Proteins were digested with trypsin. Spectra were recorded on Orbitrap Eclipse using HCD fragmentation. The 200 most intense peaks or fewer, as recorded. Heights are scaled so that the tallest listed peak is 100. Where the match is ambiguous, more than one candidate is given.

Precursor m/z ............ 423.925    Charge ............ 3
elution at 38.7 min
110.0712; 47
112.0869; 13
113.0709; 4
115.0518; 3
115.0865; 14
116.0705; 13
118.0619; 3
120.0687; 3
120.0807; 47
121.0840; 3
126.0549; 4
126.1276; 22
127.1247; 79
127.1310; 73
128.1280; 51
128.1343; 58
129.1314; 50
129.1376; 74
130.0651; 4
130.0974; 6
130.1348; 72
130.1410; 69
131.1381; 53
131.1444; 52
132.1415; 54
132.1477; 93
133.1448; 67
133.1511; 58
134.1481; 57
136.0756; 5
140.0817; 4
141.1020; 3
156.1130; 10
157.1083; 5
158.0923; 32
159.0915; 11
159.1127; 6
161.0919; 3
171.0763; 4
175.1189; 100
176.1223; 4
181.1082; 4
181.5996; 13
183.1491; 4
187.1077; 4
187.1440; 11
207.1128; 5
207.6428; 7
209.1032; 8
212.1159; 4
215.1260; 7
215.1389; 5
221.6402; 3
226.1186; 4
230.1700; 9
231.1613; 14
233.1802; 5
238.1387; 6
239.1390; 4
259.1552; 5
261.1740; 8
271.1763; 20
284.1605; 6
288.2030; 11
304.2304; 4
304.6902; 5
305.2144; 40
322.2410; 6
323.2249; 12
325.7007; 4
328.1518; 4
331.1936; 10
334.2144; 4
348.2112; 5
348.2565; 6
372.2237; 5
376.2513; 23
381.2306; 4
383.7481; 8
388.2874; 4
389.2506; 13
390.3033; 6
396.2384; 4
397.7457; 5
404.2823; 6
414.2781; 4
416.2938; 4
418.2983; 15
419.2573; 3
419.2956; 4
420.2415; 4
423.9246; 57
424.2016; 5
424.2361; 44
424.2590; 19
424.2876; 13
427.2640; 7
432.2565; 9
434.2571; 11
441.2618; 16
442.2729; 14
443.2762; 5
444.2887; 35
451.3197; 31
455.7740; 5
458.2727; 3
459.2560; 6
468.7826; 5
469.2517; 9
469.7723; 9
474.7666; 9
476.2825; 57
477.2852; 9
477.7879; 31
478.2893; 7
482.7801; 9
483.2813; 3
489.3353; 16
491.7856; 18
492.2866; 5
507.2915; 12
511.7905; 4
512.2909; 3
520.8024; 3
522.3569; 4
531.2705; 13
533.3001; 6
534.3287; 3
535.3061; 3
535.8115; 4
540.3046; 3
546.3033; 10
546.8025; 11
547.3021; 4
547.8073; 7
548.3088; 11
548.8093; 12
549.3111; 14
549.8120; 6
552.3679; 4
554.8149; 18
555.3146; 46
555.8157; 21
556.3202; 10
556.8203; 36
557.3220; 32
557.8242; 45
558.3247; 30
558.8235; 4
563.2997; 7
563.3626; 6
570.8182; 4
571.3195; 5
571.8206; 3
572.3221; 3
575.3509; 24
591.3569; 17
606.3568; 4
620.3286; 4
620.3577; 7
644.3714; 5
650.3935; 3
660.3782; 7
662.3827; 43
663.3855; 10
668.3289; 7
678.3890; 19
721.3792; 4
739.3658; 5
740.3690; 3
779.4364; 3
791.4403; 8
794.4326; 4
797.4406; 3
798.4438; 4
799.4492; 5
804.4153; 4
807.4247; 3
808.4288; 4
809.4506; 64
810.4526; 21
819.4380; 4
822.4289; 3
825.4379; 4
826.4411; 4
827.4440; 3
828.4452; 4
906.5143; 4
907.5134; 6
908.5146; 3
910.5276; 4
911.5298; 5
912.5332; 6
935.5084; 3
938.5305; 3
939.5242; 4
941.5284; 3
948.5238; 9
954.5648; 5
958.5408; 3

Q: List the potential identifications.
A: [TMTpro]-RFSVSTLR
Conf.: 0.99

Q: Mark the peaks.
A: 112.09 (imm R-17) | 120.08 (imm F) | 121.08 (imm F+i) | 126.13 (reporter ion) | 127.12 (reporter ion) | 127.13 (reporter ion) | 128.13 (reporter ion) | 128.13 (reporter ion) | 129.13 (reporter ion) | 129.14 (reporter ion) | 130.13 (reporter ion) | 130.14 (reporter ion) | 131.14 (reporter ion) | 131.14 (reporter ion) | 132.14 (reporter ion) | 132.15 (reporter ion) | 133.14 (reporter ion) | 133.15 (reporter ion) | 134.15 (reporter ion) | 157.11 (y1-18) | 158.09 (y1-17) | 175.12 (y1) | 176.12 (y1+i) | 231.16 (b1^2) | 271.18 (y2-17) | 288.20 (y2) | 305.21 (whole tag) | 348.21 (b3^2) | 372.22 (y3-17) | 389.25 (y3) | 397.75 (b4^2) | 423.92 (prec^3) | 424.26 (prec^3+i) | 432.26 (b5-18^2) | 441.26 (b5^2) | 458.27 (y4-18) | 459.26 (y4-17) | 476.28 (y4) | 477.29 (y4+i) | 482.78 (b6-18^2) | 483.28 (b6-18^2+i) | 491.79 (b6^2) | 492.29 (b6^2+i) | 575.35 (y5) | 591.36 (b2-17) | 644.37 (y6-18) | 662.38 (y6) | 663.39 (y6+i) | 678.39 (b3-17) | 791.44 (y7-18) | 809.45 (y7) | 810.45 (y7+i)

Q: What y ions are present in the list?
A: y1, y2, y3, y4, y5, y6 and y7.